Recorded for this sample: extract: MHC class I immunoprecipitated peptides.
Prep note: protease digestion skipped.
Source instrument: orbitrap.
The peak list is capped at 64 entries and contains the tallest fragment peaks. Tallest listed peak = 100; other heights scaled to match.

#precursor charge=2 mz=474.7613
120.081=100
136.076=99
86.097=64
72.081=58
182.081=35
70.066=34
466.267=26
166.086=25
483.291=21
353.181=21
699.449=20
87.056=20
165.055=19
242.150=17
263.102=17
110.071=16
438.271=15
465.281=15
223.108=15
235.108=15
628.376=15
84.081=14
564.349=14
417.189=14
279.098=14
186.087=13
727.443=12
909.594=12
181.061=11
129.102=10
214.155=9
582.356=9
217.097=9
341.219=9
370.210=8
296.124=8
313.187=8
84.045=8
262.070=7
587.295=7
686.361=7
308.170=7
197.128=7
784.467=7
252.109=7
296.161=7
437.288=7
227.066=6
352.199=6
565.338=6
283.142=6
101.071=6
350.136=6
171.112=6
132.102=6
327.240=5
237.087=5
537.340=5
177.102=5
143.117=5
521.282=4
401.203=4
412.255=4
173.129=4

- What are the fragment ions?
  182.081 y1 +Y
296.124 y2 +N
242.150 b2 +QL
313.187 b3 +A
370.210 b4 +G
483.291 b5 +L
582.356 b6 +V
279.098 y2-NH3
350.136 y3-NH3
296.161 b3-NH3
352.199 b4-H2O
353.181 b4-NH3
465.281 b5-H2O
466.267 b5-NH3
564.349 b6-H2O
565.338 b6-NH3
101.071 a1
214.155 a2
143.117 internal-GL-CO
171.112 internal-GL
186.087 internal-AN
341.219 internal-AGLV
72.081 immonium V
84.045 immonium Q-NH3
86.097 immonium L/I
87.056 immonium N
136.076 immonium Y

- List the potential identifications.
  QLAGLVANY (confidence 99%)

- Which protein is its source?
  Alpha-N-acetylglucosaminidase (NAGLU, P54802), residues 662 to 670.

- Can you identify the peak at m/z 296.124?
  m/z 296.124 is assigned as y2, that is, the last 2 residues (NY), charge 1+.